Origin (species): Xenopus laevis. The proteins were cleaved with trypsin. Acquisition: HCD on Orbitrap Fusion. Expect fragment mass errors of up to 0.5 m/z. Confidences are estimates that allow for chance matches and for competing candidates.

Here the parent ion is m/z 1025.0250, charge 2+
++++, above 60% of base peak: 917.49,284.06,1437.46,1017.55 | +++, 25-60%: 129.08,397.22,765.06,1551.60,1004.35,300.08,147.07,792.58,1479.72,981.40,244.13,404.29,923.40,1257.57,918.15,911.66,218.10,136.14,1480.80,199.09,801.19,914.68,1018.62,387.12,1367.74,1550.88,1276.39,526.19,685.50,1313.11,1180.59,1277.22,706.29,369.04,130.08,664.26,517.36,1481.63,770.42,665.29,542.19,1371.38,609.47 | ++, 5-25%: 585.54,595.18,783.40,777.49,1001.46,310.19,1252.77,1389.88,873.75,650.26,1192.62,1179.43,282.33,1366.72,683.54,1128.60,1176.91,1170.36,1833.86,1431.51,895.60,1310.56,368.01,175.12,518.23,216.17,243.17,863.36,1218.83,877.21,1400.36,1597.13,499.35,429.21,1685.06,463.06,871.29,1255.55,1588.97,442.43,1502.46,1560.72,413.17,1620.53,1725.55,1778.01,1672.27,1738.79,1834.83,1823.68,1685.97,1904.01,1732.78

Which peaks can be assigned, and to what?
- 147.07: y1
- 218.10: y2
- 404.29: y4
- 517.36: y5
- 664.26: y6
- 792.58: y8
- 923.40: y9
- 526.19: y10^2+
- 1179.43: y11
- 1437.46: y13
- 1550.88: y14
- 1833.86: y16
- 917.49: y16^2+
- 216.17: b2
- 1257.57: b10
- 1732.78: b15
- 129.08: y1-H2O
- 199.09: b2-NH3
- 595.18: b5-NH3
- 499.35: b4 or y5-H2O
- 981.40: b8-NH3 or y17^2+
- 1834.83: y16 isotope

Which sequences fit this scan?
SKPWIEEQQMGAFLSVAK
Assignment confidence: 99%
Lower-ranked matches: none in contention